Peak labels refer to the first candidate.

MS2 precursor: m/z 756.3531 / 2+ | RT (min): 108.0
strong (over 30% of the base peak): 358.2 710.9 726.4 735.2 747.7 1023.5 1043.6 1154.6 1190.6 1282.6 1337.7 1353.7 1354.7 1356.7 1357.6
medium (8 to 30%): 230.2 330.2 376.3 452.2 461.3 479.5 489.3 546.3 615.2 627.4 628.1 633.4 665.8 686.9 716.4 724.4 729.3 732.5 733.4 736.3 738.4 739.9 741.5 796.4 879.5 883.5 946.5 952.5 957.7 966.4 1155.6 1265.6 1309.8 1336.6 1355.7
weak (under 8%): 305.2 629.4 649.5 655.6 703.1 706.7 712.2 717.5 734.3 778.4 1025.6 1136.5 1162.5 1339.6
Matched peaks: y4 (629.4), y5 (716.4), y6 (879.5), y7 (966.4), y8 (1023.5), y9 (1154.6), b1 (358.2), b2 (489.3), b3 (546.3), b4 (633.4), b5 (796.4), b6 (883.5), b7 (1043.6), b8 (1190.6), b9 (1337.7), y2-NH3 (305.2), y3-NH3 (452.2), y9-H2O (1136.5), b5-H2O (778.4), b7-H2O (1025.6), a1 (330.2), a2 (461.3), a8 (1162.5), prec-H2O^2 (747.7), y5 iso1 (717.5), y9 iso1 (1155.6)
Peptide call: (+229.16)-QMGSYSC(+57.02)FFR, 99%
Modifications: a TMT 6/10/11-plex tag on the N-terminus and carbamidomethylation on C7 | Formula: C64[13C]4H99N16[15N]O18S2 | Matched intensity: 48% | Cleavages seen: 9 of 9 | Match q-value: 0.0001 | From protein: Embigin (EMB, Q6PCB8) | Residues: 136-145 | Protein's organism: Homo sapiens | Observed mass: 1510.692 Da

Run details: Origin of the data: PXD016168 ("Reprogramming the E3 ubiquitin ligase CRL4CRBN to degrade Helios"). Sample from Homo sapiens. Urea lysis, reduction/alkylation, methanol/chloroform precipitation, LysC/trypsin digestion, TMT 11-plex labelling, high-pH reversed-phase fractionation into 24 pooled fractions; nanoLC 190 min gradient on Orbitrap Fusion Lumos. The sample: run type: fraction series; strain: Jurkat; material: cells; health: T-cell acute lymphoblastic leukemia cell line; time: 4 hours; tmt channels: vehicle (DMSO) x3, ALV1 1 µM, ALV2 1 µM; fraction: 12. The digestion used trypsin. Instrument: Orbitrap Fusion Lumos, CID. The fragment scans are low resolution (about ±0.5 m/z).